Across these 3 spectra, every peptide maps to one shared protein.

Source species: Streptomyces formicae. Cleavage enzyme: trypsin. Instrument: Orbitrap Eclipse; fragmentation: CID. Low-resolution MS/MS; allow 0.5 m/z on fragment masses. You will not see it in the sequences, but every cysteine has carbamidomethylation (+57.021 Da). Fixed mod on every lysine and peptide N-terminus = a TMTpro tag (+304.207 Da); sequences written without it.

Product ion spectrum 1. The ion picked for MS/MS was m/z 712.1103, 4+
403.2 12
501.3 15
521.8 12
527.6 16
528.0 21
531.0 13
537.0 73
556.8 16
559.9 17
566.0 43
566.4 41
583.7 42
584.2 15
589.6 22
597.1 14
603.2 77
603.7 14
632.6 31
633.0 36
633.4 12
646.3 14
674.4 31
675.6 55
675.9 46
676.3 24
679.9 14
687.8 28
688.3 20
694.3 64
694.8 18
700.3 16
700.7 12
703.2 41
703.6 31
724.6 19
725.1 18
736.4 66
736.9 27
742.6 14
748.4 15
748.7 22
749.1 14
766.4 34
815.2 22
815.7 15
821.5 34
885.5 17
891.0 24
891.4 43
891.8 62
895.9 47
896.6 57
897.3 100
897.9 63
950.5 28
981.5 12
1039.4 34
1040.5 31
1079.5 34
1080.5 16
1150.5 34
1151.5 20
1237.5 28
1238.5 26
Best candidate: AFNEGTDKHSAEEFAAELDR
P(correct): 0.99
Not ruled out: nothing close
Labelled peaks:
403.2 12 y3
501.3 15 none
521.8 12 none
527.6 16 none
528.0 21 none
531.0 13 none
537.0 73 none
556.8 16 none
559.9 17 none
566.0 43 b10³⁺
566.4 41 none
583.7 42 none
584.2 15 none
589.6 22 none
597.1 14 none
603.2 77 y5 or y13³⁺
603.7 14 none
632.6 31 none
633.0 36 b12³⁺
633.4 12 none
646.3 14 none
674.4 31 y6
675.6 55 none
675.9 46 b13³⁺
676.3 24 none
679.9 14 none
687.8 28 y12²⁺
688.3 20 none
694.3 64 y16³⁺
694.8 18 none
700.3 16 none
700.7 12 none
703.2 41 none
703.6 31 none
724.6 19 none
725.1 18 none
736.4 66 b8²⁺
736.9 27 none
742.6 14 none
748.4 15 b4-H2O
748.7 22 b15³⁺
749.1 14 none
766.4 34 b4
815.2 22 none
815.7 15 none
821.5 34 y7
885.5 17 none
891.0 24 none
891.4 43 b19³⁺
891.8 62 none
895.9 47 none
896.6 57 none
897.3 100 none
897.9 63 none
950.5 28 y8
981.5 12 none
1039.4 34 b7
1040.5 31 none
1079.5 34 y9
1080.5 16 y9 iso1
1150.5 34 y10
1151.5 20 y10 iso1
1237.5 28 y11
1238.5 26 y11 iso1

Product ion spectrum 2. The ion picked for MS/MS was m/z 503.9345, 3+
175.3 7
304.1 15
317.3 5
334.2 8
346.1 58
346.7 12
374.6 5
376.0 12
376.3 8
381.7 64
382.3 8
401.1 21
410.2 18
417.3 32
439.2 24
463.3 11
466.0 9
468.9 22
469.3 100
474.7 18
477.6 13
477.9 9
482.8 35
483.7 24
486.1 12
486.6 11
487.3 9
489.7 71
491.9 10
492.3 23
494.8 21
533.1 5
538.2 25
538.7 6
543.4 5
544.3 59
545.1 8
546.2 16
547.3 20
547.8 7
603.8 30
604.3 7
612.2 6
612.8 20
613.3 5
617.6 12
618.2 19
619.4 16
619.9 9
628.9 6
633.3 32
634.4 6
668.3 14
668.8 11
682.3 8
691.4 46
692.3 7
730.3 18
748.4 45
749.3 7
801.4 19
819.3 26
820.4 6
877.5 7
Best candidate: APAFADSEIER
P(correct): 0.99
Not ruled out: nothing close
Labelled peaks:
175.3 7 none
304.1 15 y2
317.3 5 y5²⁺
334.2 8 none
346.1 58 none
346.7 12 none
374.6 5 y6²⁺
376.0 12 none
376.3 8 b1
381.7 64 b5²⁺
382.3 8 none
401.1 21 none
410.2 18 y7²⁺
417.3 32 y3
439.2 24 b6²⁺
463.3 11 none
466.0 9 none
468.9 22 none
469.3 100 none
474.7 18 none
477.6 13 none
477.9 9 none
482.8 35 b7²⁺
483.7 24 none
486.1 12 none
486.6 11 none
487.3 9 none
489.7 71 none
491.9 10 none
492.3 23 none
494.8 21 none
533.1 5 none
538.2 25 b8-H2O²⁺
538.7 6 none
543.4 5 none
544.3 59 b3
545.1 8 b3 iso1
546.2 16 y4
547.3 20 b8²⁺
547.8 7 none
603.8 30 b9²⁺
604.3 7 none
612.2 6 none
612.8 20 none
613.3 5 none
617.6 12 none
618.2 19 none
619.4 16 none
619.9 9 none
628.9 6 none
633.3 32 y5
634.4 6 y5 iso1
668.3 14 b10²⁺
668.8 11 none
682.3 8 none
691.4 46 b4
692.3 7 b4 iso1
730.3 18 y6-H2O
748.4 45 y6
749.3 7 y6 iso1
801.4 19 y7-H2O
819.3 26 y7
820.4 6 y7 iso1
877.5 7 b6

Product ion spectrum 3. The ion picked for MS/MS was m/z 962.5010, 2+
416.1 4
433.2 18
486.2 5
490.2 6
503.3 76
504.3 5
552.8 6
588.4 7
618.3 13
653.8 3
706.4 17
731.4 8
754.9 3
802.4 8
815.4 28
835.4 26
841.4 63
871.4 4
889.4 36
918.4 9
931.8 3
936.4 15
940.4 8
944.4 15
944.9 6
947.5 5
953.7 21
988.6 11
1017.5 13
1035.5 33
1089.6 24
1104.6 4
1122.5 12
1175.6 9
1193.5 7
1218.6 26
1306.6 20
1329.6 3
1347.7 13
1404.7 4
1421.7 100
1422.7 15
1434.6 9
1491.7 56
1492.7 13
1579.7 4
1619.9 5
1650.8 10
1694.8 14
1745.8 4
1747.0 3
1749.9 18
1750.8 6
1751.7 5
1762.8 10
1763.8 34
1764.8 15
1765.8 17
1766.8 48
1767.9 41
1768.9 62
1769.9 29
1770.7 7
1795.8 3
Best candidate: QGSEETVSAIDSAAVR
P(correct): 0.99
Not ruled out: nothing close
Labelled peaks:
416.1 4 y4
433.2 18 b1
486.2 5 y5-NH3
490.2 6 b2
503.3 76 y5
504.3 5 y5 iso1
552.8 6 none
588.4 7 none
618.3 13 y6
653.8 3 none
706.4 17 b4
731.4 8 y7
754.9 3 none
802.4 8 y8
815.4 28 none
835.4 26 b5
841.4 63 none
871.4 4 y9-H2O
889.4 36 y9
918.4 9 b6-H2O
931.8 3 none
936.4 15 b6
940.4 8 none
944.4 15 none
944.9 6 none
947.5 5 none
953.7 21 parent-H2O²⁺
988.6 11 y10
1017.5 13 b7-H2O
1035.5 33 b7
1089.6 24 y11
1104.6 4 b8-H2O
1122.5 12 b8
1175.6 9 b9-H2O
1193.5 7 b9
1218.6 26 y12
1306.6 20 b10
1329.6 3 y13-H2O
1347.7 13 y13
1404.7 4 b11-NH3
1421.7 100 b11
1422.7 15 b11 iso1
1434.6 9 y14
1491.7 56 y15
1492.7 13 y15 iso1
1579.7 4 b13
1619.9 5 none
1650.8 10 b14
1694.8 14 none
1745.8 4 none
1747.0 3 none
1749.9 18 b15
1750.8 6 b15 iso1
1751.7 5 none
1762.8 10 none
1763.8 34 none
1764.8 15 none
1765.8 17 none
1766.8 48 none
1767.9 41 none
1768.9 62 none
1769.9 29 none
1770.7 7 none
1795.8 3 none

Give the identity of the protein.
Zinc protease (KY5_5974, A0A291QHB9).

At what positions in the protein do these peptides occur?
AFNEGTDKHSAEEFAAELDR (75-94), APAFADSEIER (132-142), QGSEETVSAIDSAAVR (182-197).

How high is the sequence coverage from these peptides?
The peptides include 47 of the 461 residues of the protein (10%).